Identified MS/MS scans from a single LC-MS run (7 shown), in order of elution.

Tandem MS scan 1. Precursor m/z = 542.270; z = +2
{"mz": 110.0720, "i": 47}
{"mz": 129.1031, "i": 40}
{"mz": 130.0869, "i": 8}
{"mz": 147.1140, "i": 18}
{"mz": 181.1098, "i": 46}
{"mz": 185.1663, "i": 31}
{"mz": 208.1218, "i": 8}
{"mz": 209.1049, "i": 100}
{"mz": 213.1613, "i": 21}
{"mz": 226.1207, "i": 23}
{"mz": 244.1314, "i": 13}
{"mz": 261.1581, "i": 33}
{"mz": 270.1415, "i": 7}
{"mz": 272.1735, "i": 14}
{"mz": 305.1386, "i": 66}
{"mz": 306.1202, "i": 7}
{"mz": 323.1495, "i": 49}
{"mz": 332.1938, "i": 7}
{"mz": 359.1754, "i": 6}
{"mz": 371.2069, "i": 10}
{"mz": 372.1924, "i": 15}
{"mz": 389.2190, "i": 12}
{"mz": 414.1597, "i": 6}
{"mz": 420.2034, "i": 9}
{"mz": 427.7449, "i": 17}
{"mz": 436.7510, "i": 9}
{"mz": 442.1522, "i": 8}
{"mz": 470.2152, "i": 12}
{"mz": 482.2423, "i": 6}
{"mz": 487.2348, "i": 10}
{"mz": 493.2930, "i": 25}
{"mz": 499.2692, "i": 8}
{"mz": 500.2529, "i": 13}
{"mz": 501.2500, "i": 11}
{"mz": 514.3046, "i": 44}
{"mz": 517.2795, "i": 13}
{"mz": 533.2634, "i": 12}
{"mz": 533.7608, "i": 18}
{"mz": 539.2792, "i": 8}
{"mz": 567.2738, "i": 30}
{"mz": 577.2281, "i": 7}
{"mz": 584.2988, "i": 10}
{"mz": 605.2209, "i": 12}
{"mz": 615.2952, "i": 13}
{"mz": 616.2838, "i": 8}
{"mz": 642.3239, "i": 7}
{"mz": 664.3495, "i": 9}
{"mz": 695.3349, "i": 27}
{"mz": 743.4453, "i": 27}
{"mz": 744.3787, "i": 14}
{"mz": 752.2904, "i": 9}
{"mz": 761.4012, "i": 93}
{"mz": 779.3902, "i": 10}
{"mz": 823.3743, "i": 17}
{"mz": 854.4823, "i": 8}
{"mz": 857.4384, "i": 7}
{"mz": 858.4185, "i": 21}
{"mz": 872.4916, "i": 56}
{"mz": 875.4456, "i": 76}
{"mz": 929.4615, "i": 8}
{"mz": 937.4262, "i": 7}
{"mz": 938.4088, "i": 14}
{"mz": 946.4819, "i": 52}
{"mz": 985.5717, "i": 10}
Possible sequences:
#1 HANPFQQNK - secure, 99%
Molecular formula: C47H70N16O14 | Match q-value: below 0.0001
Peak assignments:
| m/z | ion |
|---|---|
| 110.0720 | H immonium |
| 129.1031 | y1-H2O |
| 130.0869 | y1-NH3 |
| 147.1140 | y1 |
| 181.1098 | a2 |
| 209.1049 | b2 |
| 244.1314 | y2-NH3 |
| 261.1581 | y2 |
| 305.1386 | b3-H2O |
| 306.1202 | b3-NH3 |
| 323.1495 | b3 |
| 359.1754 | internal NPF |
| 371.2069 | y3-H2O |
| 372.1924 | y3-NH3 |
| 389.2190 | y3 |
| 420.2034 | b4 |
| 487.2348 | internal NPFQ |
| 499.2692 | y4-H2O |
| 500.2529 | y4-NH3 |
| 501.2500 | internal PFQQ |
| 517.2795 | y4 |
| 533.2634 | precursor-H2O 2+ |
| 533.7608 | precursor-NH3 2+ |
| 539.2792 | a5 |
| 567.2738 | b5 |
| 615.2952 | internal PFQQN |
| 664.3495 | y5 |
| 695.3349 | b6 |
| 744.3787 | y6-NH3 |
| 761.4012 | y6 |
| 858.4185 | y7-NH3 |
| 875.4456 | y7 |
| 929.4615 | y8-NH3 |
| 937.4262 | b8 |
| 946.4819 | y8 |

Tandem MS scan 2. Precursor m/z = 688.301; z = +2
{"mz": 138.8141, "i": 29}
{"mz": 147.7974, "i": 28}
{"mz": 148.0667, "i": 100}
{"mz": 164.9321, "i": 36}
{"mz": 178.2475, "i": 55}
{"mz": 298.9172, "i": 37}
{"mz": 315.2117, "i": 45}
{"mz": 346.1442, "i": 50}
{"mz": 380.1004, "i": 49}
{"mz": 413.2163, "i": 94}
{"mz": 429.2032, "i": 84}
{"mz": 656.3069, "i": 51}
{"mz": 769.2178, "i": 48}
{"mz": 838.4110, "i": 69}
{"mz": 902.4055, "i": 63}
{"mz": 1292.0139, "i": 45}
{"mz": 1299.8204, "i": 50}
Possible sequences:
#1 [Gln->pyro-Glu]-QYAQDM[Oxidation]QVHEK - probable, 90%
Molecular formula: C58H86N16O21S | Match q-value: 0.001 | Protein's organism: Caenorhabditis elegans
Peak assignments:
| m/z | ion |
|---|---|
| 346.1442 | b3 |
| 413.2163 | y3 |
| 838.4110 | y7-CH4SO |
| 902.4055 | y7 |

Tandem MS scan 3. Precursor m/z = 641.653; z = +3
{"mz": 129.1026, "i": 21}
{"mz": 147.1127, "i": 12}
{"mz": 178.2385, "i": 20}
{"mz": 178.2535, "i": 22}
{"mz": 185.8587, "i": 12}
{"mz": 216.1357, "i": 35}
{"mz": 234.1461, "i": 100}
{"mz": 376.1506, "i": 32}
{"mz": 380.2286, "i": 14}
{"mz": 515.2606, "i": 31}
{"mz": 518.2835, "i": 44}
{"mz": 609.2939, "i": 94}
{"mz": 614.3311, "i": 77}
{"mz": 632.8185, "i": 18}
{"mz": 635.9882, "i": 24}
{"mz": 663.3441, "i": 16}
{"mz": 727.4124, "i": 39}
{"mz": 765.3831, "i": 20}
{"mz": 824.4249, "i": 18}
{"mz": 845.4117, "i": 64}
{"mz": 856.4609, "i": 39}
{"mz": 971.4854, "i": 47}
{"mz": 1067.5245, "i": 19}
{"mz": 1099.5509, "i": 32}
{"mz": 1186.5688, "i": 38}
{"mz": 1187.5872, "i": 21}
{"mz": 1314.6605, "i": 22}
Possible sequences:
#1 TREQVLEDQSKPYDSK - secure, 99%
Molecular formula: C81H131N23O31 | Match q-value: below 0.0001 | Protein's organism: Caenorhabditis elegans
Peak assignments:
| m/z | ion |
|---|---|
| 129.1026 | y1-H2O |
| 147.1127 | y1 |
| 216.1357 | y2-H2O |
| 234.1461 | y2 |
| 376.1506 | internal PYD |
| 515.2606 | b4 |
| 609.2939 | y5 |
| 614.3311 | b5 |
| 635.9882 | precursor-NH3 3+ |
| 727.4124 | b6 |
| 824.4249 | y7 |
| 845.4117 | b14 2+ |
| 856.4609 | b7 |
| 971.4854 | b8 |
| 1067.5245 | y9 |
| 1099.5509 | b9 |
| 1186.5688 | b10 |
| 1314.6605 | b11 |

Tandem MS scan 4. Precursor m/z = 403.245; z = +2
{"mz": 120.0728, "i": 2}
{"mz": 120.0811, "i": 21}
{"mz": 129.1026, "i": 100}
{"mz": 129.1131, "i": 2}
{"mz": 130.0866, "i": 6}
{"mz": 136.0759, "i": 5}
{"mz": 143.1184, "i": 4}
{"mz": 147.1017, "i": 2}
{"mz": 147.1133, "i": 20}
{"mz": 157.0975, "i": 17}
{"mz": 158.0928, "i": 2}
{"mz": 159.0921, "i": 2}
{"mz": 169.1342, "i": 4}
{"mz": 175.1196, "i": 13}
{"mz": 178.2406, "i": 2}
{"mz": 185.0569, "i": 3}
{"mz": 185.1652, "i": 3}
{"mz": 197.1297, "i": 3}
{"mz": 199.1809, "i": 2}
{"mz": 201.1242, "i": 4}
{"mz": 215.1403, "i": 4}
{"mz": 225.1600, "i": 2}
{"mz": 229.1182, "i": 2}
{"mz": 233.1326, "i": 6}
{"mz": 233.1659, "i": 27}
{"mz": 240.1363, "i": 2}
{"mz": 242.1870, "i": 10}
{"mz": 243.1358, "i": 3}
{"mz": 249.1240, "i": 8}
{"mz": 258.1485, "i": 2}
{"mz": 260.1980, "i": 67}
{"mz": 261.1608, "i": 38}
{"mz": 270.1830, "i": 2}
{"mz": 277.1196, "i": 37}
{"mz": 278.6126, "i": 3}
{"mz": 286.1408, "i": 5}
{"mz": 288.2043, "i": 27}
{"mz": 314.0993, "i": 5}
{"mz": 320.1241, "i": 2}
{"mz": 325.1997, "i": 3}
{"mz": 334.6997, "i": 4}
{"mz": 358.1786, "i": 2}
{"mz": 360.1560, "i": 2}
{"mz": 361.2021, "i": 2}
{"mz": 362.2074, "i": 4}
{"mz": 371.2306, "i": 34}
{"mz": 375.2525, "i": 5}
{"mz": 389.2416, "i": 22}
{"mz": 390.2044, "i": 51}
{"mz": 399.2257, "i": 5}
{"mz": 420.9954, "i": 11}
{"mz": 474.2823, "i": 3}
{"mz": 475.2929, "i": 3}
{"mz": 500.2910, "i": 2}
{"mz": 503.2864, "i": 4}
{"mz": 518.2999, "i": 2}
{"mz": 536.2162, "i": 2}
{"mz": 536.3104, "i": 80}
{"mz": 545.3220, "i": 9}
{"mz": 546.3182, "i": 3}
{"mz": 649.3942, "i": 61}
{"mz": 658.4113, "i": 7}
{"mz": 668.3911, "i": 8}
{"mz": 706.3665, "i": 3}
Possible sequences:
#1 GVIFELK - secure, 98%
Molecular formula: C39H64N8O10 | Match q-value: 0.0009 | Protein's organism: Caenorhabditis elegans
Peak assignments:
| m/z | ion |
|---|---|
| 120.0811 | F immonium |
| 129.1026 | a2 |
| 130.0866 | y1-NH3 |
| 147.1133 | y1 |
| 157.0975 | b2 |
| 215.1403 | internal EL-CO |
| 233.1659 | internal IF-CO |
| 242.1870 | a3 |
| 243.1358 | internal EL |
| 249.1240 | internal FE-CO |
| 260.1980 | y2 |
| 261.1608 | internal IF |
| 270.1830 | b3 |
| 277.1196 | internal FE |
| 325.1997 | y5 2+ |
| 371.2306 | y3-H2O |
| 389.2416 | y3 |
| 390.2044 | internal IFE |
| 503.2864 | internal IFEL |
| 518.2999 | y4-H2O |
| 536.3104 | y4 |
| 649.3942 | y5 |

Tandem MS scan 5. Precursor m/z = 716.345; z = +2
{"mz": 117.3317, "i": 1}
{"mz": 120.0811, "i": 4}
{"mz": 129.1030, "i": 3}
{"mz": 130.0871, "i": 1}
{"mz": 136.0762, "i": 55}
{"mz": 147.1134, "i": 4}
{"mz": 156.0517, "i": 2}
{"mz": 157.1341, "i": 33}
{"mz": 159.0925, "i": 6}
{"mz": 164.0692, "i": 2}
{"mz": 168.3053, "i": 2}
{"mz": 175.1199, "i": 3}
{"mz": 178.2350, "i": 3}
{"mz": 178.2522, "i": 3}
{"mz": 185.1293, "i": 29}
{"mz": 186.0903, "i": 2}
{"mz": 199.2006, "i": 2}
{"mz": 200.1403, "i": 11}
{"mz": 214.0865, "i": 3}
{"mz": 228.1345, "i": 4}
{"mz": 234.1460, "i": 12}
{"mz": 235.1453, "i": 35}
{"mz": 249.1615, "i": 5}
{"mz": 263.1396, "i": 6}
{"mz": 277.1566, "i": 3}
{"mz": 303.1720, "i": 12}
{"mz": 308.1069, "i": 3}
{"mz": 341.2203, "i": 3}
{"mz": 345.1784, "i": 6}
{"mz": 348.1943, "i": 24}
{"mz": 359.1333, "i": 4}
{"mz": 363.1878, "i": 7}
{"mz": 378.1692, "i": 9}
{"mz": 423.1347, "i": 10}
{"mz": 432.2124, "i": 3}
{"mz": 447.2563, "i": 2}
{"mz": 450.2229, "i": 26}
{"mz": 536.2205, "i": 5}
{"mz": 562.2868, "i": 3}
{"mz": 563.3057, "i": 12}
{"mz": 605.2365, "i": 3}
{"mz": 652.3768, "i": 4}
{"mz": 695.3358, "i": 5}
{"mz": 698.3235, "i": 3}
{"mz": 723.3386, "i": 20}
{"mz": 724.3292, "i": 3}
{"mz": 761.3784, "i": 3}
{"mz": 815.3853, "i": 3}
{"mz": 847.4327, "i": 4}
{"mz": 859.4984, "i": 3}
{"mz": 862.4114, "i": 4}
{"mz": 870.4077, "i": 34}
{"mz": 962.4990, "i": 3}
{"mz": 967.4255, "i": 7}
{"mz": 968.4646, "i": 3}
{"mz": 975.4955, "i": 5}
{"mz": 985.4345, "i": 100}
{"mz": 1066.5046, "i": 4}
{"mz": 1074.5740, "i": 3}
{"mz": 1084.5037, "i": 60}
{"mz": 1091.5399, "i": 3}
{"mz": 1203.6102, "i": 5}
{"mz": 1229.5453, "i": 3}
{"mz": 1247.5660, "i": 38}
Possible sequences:
#1 ALYVDFC[Carbamidomethyl]LSESK - secure, 99%
Molecular formula: C64H98N14O21S | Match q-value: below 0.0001 | Protein's organism: Caenorhabditis elegans
Peak assignments:
| m/z | ion |
|---|---|
| 120.0811 | F immonium |
| 129.1030 | y1-H2O |
| 130.0871 | y1-NH3 |
| 136.0762 | Y immonium |
| 147.1134 | y1 |
| 157.1341 | a2 |
| 185.1293 | b2 |
| 234.1460 | y2 |
| 235.1453 | internal YV-CO |
| 249.1615 | internal LY-CO |
| 263.1396 | internal YV |
| 277.1566 | internal LY |
| 308.1069 | internal FC[Carbamidomethyl] |
| 345.1784 | y3-H2O |
| 348.1943 | b3 |
| 363.1878 | y3 |
| 378.1692 | internal YVD |
| 423.1347 | internal DFC[Carbamidomethyl] |
| 432.2124 | y4-H2O |
| 450.2229 | y4 |
| 536.2205 | internal DFC[Carbamidomethyl]L |
| 562.2868 | b5 |
| 563.3057 | y5 |
| 723.3386 | y6 |
| 870.4077 | y7 |
| 967.4255 | y8-H2O |
| 985.4345 | y8 |
| 1084.5037 | y9 |
| 1247.5660 | y10 |

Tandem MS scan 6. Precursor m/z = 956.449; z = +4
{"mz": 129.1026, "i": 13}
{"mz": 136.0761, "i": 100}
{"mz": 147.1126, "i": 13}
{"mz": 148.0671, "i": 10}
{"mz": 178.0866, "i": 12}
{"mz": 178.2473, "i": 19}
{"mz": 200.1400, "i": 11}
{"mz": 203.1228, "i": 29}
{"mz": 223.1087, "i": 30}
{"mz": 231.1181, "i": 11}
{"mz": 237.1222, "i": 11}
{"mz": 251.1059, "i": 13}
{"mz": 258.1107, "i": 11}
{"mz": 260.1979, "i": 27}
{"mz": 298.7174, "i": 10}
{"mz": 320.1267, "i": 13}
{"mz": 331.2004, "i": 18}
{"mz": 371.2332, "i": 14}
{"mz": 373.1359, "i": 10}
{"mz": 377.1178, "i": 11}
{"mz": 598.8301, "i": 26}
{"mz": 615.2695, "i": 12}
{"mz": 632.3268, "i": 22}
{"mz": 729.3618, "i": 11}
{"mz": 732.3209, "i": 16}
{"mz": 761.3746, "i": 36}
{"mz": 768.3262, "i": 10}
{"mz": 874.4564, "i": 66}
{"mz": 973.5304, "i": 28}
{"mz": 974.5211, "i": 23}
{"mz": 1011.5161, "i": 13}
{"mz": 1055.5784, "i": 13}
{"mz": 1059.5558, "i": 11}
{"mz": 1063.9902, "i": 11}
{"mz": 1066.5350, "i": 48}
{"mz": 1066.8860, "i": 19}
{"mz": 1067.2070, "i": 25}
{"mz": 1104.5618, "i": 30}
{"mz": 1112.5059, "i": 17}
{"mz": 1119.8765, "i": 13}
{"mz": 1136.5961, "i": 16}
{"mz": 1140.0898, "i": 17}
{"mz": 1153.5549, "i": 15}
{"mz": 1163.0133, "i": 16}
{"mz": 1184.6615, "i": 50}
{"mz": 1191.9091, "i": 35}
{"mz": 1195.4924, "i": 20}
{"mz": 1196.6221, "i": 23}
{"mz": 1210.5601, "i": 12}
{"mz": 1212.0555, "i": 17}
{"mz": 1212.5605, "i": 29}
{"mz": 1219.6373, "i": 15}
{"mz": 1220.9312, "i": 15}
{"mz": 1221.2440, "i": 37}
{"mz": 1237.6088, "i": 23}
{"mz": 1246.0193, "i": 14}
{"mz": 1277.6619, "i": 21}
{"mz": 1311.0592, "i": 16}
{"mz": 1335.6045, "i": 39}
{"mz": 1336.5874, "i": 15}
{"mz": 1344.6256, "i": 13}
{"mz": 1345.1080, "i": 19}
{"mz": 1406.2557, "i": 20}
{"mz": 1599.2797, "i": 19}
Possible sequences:
#1 YSSEC[Carbamidomethyl]PEC[Carbamidomethyl]EKDTELIRPQTVYTYVLENEELK - probable, 90%
Molecular formula: C165H256N40O60S2 | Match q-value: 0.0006 | Protein's organism: Caenorhabditis elegans
Peak assignments:
| m/z | ion |
|---|---|
| 129.1026 | y1-H2O |
| 136.0761 | Y immonium |
| 147.1126 | y1 |
| 223.1087 | a2 |
| 251.1059 | b2 |
| 260.1979 | y2 |
| 320.1267 | b3-H2O |
| 371.2332 | y3-H2O |
| 373.1359 | internal ENE |
| 377.1178 | internal SEC[Carbamidomethyl] |
| 632.3268 | y5 |
| 761.3746 | y6 |
| 874.4564 | y7 |
| 973.5304 | y8 |
| 1136.5961 | y9 |
| 1212.0555 | b20 2+ |
| 1212.5605 | b20 2+ 13C |
| 1219.6373 | y20 2+ |
| 1237.6088 | y10 |
| 1335.6045 | b22-NH3 2+ |

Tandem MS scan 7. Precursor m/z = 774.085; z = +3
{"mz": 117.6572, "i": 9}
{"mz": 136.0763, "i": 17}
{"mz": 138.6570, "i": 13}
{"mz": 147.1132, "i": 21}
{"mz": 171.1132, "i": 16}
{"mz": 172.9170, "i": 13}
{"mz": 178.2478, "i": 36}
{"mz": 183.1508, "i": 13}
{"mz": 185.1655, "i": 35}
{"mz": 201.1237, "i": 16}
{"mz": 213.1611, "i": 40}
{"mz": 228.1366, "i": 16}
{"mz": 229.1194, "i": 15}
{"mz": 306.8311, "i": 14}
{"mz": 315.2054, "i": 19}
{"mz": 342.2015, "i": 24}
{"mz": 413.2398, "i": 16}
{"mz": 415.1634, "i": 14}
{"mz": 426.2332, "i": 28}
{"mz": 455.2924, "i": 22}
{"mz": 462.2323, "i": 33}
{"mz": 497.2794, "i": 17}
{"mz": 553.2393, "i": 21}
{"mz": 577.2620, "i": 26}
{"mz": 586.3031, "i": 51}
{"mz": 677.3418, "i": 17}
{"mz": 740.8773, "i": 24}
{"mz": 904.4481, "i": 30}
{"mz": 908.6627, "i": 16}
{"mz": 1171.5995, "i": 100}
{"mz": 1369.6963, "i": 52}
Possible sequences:
#1 IVEIAPSIQPTPGLEVVDATDR - probable, 90%
Molecular formula: C102H170N26O35 | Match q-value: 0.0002 | Protein's organism: Caenorhabditis elegans
Peak assignments:
| m/z | ion |
|---|---|
| 171.1132 | internal GL |
| 185.1655 | a2 |
| 201.1237 | internal SI |
| 213.1611 | b2 |
| 229.1194 | internal VE |
| 342.2015 | b3 |
| 413.2398 | internal VEIA |
| 426.2332 | internal PSIQ |
| 455.2924 | b4 |
| 462.2323 | y4 |
| 577.2620 | y5 |
| 586.3031 | y11 2+ |
| 740.8773 | y14-NH3 2+ |
| 904.4481 | y8 |
| 1171.5995 | y11 |
| 1369.6963 | y13 |

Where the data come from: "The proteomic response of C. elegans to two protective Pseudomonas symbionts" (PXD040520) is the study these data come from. The sample was obtained from Caenorhabditis elegans. Proteins were subjected to digestion with trypsin. The spectra come from Orbitrap Fusion Lumos, and fragmentation was by HCD.